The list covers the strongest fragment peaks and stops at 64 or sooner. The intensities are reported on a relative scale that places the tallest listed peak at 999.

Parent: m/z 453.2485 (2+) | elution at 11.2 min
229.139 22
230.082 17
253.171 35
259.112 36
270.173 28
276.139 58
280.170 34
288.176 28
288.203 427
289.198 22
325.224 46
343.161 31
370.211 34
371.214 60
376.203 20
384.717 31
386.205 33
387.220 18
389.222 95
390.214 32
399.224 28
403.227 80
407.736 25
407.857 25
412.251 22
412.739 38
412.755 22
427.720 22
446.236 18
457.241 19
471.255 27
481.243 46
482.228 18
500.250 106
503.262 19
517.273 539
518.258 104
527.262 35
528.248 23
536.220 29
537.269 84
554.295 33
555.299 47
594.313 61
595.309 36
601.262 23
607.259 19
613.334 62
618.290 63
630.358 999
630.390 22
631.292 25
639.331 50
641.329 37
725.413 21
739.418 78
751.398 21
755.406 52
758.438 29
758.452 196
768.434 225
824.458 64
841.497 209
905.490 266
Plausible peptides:
- M[+15.9949]KLNDLR (confidence 99%)
Chemical formula: C37H68N12O12S | Calculated monoisotopic mass: 904.4800 Da | Share of listed intensity explained: 63% | Backbone bonds with an ion: 5 of 6 | Protein: Large ribosomal subunit protein uL15 (rplO, Q57CS7) | Protein positions: 1-7 | Protein's organism: Brucella abortus | Measured neutral mass: 904.482 Da
Peak annotations: [(259.11, "b2-NH3"), (276.14, "b2"), (288.20, "y2"), (325.22, "b3-CH4SO"), (343.16, "int. LND"), (371.21, "b3-H2O"), (386.21, "y3-NH3"), (389.22, "b3"), (403.23, "y3"), (471.26, "int. KLND"), (500.25, "y4-NH3"), (503.26, "b4"), (517.27, "y4"), (554.30, "b5-CH4SO"), (601.26, "b5-NH3"), (613.33, "y5-NH3"), (618.29, "b5"), (630.36, "y5"), (758.45, "y6"), (905.49, "p")]

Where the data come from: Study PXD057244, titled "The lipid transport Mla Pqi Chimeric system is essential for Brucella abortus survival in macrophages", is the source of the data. The sample material stems from Brucella abortus. Sample details: material: cell lysate; extract: Strep-tag affinity pull-down of MpcA (MagStrep XT beads). The sample was digested using trypsin. The mass spectrometer used for acquisition was timsTOF Pro.